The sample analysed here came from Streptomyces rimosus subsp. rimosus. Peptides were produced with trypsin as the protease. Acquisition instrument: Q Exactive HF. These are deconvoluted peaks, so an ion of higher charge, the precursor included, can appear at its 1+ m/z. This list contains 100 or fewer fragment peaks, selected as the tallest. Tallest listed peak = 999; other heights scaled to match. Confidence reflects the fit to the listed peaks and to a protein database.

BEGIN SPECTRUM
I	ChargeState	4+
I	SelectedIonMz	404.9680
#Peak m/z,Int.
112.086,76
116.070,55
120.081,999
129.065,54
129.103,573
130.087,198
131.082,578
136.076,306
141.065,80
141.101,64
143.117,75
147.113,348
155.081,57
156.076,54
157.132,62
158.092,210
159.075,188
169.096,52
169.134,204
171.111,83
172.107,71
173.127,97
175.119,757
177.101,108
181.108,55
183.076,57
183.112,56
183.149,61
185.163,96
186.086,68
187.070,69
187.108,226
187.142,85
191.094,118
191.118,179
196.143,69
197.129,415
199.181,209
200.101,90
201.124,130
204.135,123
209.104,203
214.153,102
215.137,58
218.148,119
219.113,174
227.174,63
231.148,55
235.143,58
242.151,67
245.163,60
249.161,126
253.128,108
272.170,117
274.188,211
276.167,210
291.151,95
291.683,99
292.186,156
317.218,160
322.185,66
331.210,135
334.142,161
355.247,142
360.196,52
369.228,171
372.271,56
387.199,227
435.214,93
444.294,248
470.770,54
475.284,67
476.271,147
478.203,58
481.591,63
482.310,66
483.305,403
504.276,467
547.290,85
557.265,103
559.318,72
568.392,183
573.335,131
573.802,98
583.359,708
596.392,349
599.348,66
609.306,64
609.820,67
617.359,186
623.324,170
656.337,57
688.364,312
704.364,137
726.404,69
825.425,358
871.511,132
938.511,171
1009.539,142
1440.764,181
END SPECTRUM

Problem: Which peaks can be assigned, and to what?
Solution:
y1 175.119
y2 274.188
y3 331.210
y4 444.294
y5 573.335
y6 688.364
y7 825.425
y8 938.511
y9 1009.539
y10++ 573.802
b2 159.075
b14+++ 481.591
y1-NH3 158.092
y13-H2O 1440.764
b2-H2O 141.065
a2 131.082
int LAH 322.185
immonium R-NH3 112.086

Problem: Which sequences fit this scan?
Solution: SAQLAHALHDELGVR, 0.99